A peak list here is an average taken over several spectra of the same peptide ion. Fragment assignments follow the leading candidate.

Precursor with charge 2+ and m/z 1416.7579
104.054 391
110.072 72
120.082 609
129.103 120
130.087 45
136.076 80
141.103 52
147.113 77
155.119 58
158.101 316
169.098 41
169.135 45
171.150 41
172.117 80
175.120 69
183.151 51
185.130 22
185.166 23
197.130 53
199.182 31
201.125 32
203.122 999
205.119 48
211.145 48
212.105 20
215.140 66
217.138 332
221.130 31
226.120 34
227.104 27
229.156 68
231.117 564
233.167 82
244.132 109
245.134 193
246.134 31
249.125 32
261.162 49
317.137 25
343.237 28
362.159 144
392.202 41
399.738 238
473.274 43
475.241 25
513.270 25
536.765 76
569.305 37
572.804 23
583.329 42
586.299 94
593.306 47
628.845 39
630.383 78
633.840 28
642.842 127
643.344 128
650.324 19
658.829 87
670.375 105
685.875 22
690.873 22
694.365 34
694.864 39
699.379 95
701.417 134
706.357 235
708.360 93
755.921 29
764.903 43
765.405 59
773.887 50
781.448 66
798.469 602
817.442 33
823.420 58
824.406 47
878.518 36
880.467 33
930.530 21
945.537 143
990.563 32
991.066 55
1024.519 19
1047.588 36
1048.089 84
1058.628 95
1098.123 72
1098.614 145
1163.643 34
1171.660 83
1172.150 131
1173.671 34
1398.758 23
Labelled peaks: [(147.113, "y(1) +K"), (343.237, "y(3) +PV"), (630.383, "y(5) +MR"), (701.417, "y(6) +A"), (798.469, "y(7) +P"), (945.537, "y(8) +F"), (1058.628, "y(9) +L"), (878.518, "y(15) 2+"), (990.563, "y(17) 2+ +SH"), (1047.588, "y(18) 2+ +N"), (1098.123, "y(19) 2+ +T"), (231.117, "b(2) +MV"), (129.103, "y(1)-H2O"), (130.087, "y(1)-NH3"), (229.156, "y(2)-NH3"), (781.448, "y(7)-NH3"), (203.122, "a(2)"), (141.103, "internal PA-CO"), (169.098, "internal PA"), (169.135, "internal PV-CO"), (197.130, "internal PV"), (215.140, "internal TI"), (217.138, "internal FP-CO"), (221.130, "internal FT-CO"), (233.167, "internal LF-CO"), (245.134, "internal FP"), (249.125, "internal FT"), (261.162, "internal LF"), (104.054, "M immonium"), (110.072, "H immonium"), (120.082, "F immonium"), (246.134, "internal FP isotope"), (991.066, "y(17) 2+ isotope"), (1048.089, "y(18) 2+ isotope"), (1098.614, "y(19) 2+ isotope")]
Matches:
* MVM[Oxidation]LFTNSHTIRDVILFPAMRPVK [about even]
* M[Oxidation]VMLFTNSHTIRDVILFPAMRPVK [less likely]
* MVMLFTNSH[Oxidation]TIRDVILFPAMRPVK [less likely]
Taxon: Escherichia coli

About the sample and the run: Taxonomy: Escherichia coli. Acquired with HCD fragmentation.